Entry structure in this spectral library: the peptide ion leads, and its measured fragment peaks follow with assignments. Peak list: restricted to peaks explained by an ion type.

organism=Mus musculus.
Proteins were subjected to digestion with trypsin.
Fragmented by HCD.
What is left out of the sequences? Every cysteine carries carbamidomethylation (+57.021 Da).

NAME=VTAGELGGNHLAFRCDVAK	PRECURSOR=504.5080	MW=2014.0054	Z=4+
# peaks
    1079.568, 33% [y9]
    966.482, 64% [y8]
    895.445, 20% [y7]
    872.433, 30% [y16^2]
    779.401, 57% [y14^2]
    722.859, 88% [y13^2]
    608.815, 19% [y10^2]
    366.152, 17% [internal GGNH]
    317.218, 24% [y3]
    258.108, 49% [internal AGE]
    244.166, 38% [a3]
    230.114, 38% [internal TAG]
    218.150, 34% [y2]
    212.103, 22% [internal TAG-H2O]
    201.123, 57% [b2]
    183.113, 46% [b2-H2O]
    173.129, 100% [a2]
    147.113, 96% [y1]
    130.086, 69% [y1-NH3]
    129.102, 96% [y1-H2O]
    120.081, 66% [F immonium]
    110.072, 61% [H immonium]
    102.055, 44% [E immonium]
Confidence: very high, 99%

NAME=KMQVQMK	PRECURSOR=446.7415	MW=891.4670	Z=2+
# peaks
    764.380, 29% [y6]
    633.340, 12% [y5]
    616.312, 13% [y5-NH3]
    615.329, 10% [b5]
    598.302, 6% [b5-NH3]
    505.280, 16% [y4]
    487.271, 10% [b4]
    487.234, 9% [internal MQVQ]
    470.244, 7% [b4-NH3]
    459.275, 3% [a4]
    438.228, 4% [prec-NH3^2]
    406.212, 11% [y3]
    389.185, 21% [y3-NH3]
    388.202, 19% [b3]
    371.175, 11% [b3-NH3]
    370.191, 5% [b3-H2O]
    359.175, 17% [internal MQV]
    356.193, 11% [internal QVQ]
    278.154, 21% [y2]
    260.143, 10% [b2]
    260.107, 36% [internal MQ]
    243.116, 6% [b2-NH3]
    242.132, 2% [b2-H2O]
    232.112, 3% [internal MQ-CO]
    228.135, 18% [internal QV]
    200.140, 4% [internal QV-CO]
    147.113, 27% [y1]
    130.087, 23% [y1-NH3]
    129.103, 100% [y1-H2O]
    104.053, 24% [M immonium]
    101.108, 5% [a1]
    101.071, 14% [Q immonium]
Confidence: very high, 99%

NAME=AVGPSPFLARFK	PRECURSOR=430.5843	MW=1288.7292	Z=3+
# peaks
    965.557, 17% [y8]
    878.524, 32% [y7]
    861.501, 3% [y7-NH3]
    781.472, 21% [y6]
    764.444, 1% [y6-NH3]
    634.403, 26% [y5]
    617.377, 2% [y5-NH3]
    585.351, 4% [internal PFLAR]
    560.318, 1% [y10^2]
    521.320, 15% [y4]
    474.276, 3% [y8-H2O^2]
    450.283, 1% [y3]
    439.766, 19% [y7^2]
    358.213, 4% [internal PFL]
    341.230, 1% [internal LAR]
    294.181, 3% [y2]
    261.159, 1% [internal FL]
    245.128, 11% [internal PF]
    242.113, 15% [internal GPS]
    233.165, 2% [internal FL-CO]
    228.134, 2% [b3]
    224.102, 7% [internal GPS-H2O]
    217.133, 19% [y3-NH3^2]
    185.092, 9% [internal PS]
    171.113, 21% [b2]
    167.082, 4% [internal PS-H2O]
    157.097, 13% [internal VG]
    155.081, 38% [internal GP]
    147.113, 8% [y1]
    143.118, 100% [a2]
    130.086, 7% [y1-NH3]
    129.102, 12% [y1-H2O]
    127.087, 35% [internal GP-CO]
    120.081, 21% [F immonium]
Confidence: very high, 99%

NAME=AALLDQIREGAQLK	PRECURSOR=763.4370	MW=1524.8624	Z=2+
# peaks
    1270.714, 26% [y11]
    1266.678, 29% [b12]
    1238.686, 17% [a12]
    1157.627, 45% [y10]
    1140.597, 11% [y10-NH3]
    1138.622, 17% [b11]
    1110.630, 15% [a11]
    1042.600, 21% [y9]
    1025.577, 11% [y9-NH3]
    914.542, 13% [y8]
    801.460, 18% [y7]
    692.402, 13% [y12^2]
    645.355, 9% [y6]
    635.860, 10% [y11^2]
    521.805, 20% [y9^2]
    516.313, 9% [y5]
    369.249, 9% [b4]
    357.176, 9% [internal LDQ]
    342.202, 11% [internal LLD]
    341.254, 10% [a4]
    260.197, 43% [y2]
    256.166, 86% [b3]
    244.092, 9% [internal DQ]
    227.175, 12% [internal LL]
    199.180, 19% [internal LL-CO]
    185.129, 24% [internal AL]
    157.134, 18% [internal AL-CO]
    147.113, 100% [y1]
    143.082, 41% [b2]
    130.086, 61% [y1-NH3]
    129.102, 82% [y1-H2O]
    115.087, 25% [a2]
    101.071, 25% [Q immonium]
Confidence: very high, 99%

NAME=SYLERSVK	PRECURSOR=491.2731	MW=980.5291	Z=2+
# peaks
    894.506, 3% [y7]
    835.432, 2% [b7]
    807.437, 9% [a7]
    736.364, 6% [b6]
    731.442, 44% [y6]
    714.416, 5% [y6-NH3]
    713.432, 5% [y6-H2O]
    708.368, 3% [a6]
    649.331, 4% [b5]
    618.358, 16% [y5]
    601.330, 2% [y5-NH3]
    600.346, 4% [y5-H2O]
    489.315, 6% [y4]
    486.270, 3% [internal LERS]
    472.288, 1% [y4-NH3]
    447.756, 5% [y7^2]
    399.236, 4% [internal LER]
    366.225, 5% [y6^2]
    333.214, 2% [y3]
    251.103, 13% [b2]
    246.181, 2% [y2]
    243.134, 2% [internal LE]
    223.108, 100% [a2]
    215.140, 1% [internal LE-CO]
    147.113, 17% [y1]
    136.076, 30% [Y immonium]
    130.087, 18% [y1-NH3]
    129.103, 25% [y1-H2O]
    112.087, 2% [R-NH3 immonium]
    102.056, 5% [E immonium]
Confidence: very high, 99%

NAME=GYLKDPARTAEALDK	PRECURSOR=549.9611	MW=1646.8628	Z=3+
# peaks
    1168.597, 4% [y11-H2O]
    1071.579, 7% [y10]
    1053.570, 6% [y10-H2O]
    714.396, 7% [y13^2]
    657.854, 9% [y12^2]
    626.327, 10% [internal PARTAE]
    593.806, 10% [y11^2]
    577.298, 9% [b5]
    536.293, 46% [y10^2]
    527.288, 6% [y10-H2O^2]
    446.260, 6% [y4]
    442.246, 3% [b8-H2O^2]
    375.225, 4% [y3]
    357.213, 8% [y3-H2O]
    334.174, 3% [b3]
    272.124, 4% [internal AEA]
    262.140, 31% [y2]
    245.113, 5% [y2-NH3]
    244.129, 12% [y2-H2O]
    242.186, 10% [internal LK]
    229.118, 5% [internal LD]
    221.092, 26% [b2]
    201.123, 20% [internal LD-CO]
    193.097, 67% [a2]
    147.113, 46% [y1]
    136.076, 45% [Y immonium]
    130.086, 37% [y1-NH3]
    129.102, 100% [y1-H2O]
    102.055, 7% [E immonium]
Confidence: very high, 99%